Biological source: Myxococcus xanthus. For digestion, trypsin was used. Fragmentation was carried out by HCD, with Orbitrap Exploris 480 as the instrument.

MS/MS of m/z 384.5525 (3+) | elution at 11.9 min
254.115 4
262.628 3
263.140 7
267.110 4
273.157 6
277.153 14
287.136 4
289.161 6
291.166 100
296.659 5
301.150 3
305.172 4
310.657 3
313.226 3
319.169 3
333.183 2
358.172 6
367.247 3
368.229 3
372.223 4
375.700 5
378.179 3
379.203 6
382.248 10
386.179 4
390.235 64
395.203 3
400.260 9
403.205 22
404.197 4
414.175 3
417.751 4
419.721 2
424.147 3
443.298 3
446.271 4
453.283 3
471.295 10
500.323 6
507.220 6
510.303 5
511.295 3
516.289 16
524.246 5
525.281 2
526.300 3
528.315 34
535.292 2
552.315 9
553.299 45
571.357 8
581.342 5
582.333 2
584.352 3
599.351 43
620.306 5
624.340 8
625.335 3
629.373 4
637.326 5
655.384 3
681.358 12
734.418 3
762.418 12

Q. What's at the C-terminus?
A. K, that is, lysine.

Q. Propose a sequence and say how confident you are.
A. KLASAGAYVSGK
Match probability: 99%

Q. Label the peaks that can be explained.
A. 291.166 [y3 +SGK], 390.235 [y4 +V], 553.299 [y5 +Y], 277.153 [y5^2], 624.340 [y6 +A], 681.358 [y7 +G], 313.226 [b3 +KLA], 400.260 [b4 +S], 471.295 [b5 +A], 528.315 [b6 +G], 599.351 [b7 +A], 762.418 [b8 +Y], 273.157 [y3-18], 372.223 [y4-18], 535.292 [y5-18], 382.248 [b4-18], 453.283 [b5-18], 510.303 [b6-18], 511.295 [b6-17], 581.342 [b7-18], 582.333 [b7-17], 443.298 [a5], 500.323 [a6], 571.357 [a7], 734.418 [a8], 263.140 [int. YV], 287.136 [int. ASAG]
Likely also present: KEHELINNR, 3+, precursor 384.88. Ions: 289.161 [y2], 395.203 [b3], 403.205 [y3], 516.289 [y4], 524.246 [b4], 629.373 [y5]